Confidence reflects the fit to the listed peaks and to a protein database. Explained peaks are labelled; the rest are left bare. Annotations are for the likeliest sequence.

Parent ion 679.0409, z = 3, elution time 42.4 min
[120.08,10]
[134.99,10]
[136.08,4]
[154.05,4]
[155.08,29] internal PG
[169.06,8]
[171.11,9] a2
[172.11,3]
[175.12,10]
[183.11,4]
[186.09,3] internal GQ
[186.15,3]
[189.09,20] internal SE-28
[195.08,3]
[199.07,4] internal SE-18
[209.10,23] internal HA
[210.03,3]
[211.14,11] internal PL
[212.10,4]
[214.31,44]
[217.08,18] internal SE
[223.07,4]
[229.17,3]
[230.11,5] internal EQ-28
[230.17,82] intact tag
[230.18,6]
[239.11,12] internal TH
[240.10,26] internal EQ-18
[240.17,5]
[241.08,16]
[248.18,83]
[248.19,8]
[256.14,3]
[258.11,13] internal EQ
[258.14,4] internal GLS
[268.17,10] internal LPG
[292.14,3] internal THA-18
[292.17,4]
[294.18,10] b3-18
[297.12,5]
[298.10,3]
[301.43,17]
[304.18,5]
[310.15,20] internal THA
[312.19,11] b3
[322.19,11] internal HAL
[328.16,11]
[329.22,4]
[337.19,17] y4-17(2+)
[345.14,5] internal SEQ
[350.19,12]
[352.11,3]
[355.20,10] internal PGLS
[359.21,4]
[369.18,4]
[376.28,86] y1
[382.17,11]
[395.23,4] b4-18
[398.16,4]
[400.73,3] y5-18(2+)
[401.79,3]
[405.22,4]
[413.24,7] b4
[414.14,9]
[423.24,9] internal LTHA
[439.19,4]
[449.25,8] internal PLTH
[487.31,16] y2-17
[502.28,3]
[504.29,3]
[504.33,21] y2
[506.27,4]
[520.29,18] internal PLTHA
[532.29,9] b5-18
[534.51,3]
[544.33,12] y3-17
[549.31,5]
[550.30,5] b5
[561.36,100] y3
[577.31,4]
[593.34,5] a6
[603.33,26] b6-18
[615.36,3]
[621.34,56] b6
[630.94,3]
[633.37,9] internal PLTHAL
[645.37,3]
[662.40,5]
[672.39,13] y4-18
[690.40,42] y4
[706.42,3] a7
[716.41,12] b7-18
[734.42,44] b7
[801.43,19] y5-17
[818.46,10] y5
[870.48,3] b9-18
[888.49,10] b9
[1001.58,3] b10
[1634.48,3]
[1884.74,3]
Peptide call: TPLTHALPGLSEQEGQK[TMT6plex]
ID confidence: confident, 99%
Monoisotopic mass: 2034.0949 Da; Mass error: +3.0 ppm; Share of listed intensity explained: 70%; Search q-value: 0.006; From protein: Glypican-1 (Gpc1, Q9QZF2); Location: 511-527; Observed mass: 2034.101 Da; Stretches of unproven order: T1-L3, P8-G9, S11-E12

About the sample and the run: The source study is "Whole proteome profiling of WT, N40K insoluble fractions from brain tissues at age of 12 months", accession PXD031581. Origin (species): Mus musculus. The sample: run type: fraction series; material: hippocampus; time: 12 months of age; extract: RIPA-insoluble fraction (8 M urea, 2% SDS); tmt mix: wild type and N40K transgenic; fraction: 36. The protease here was trypsin. Instrument: Q Exactive HF, HCD.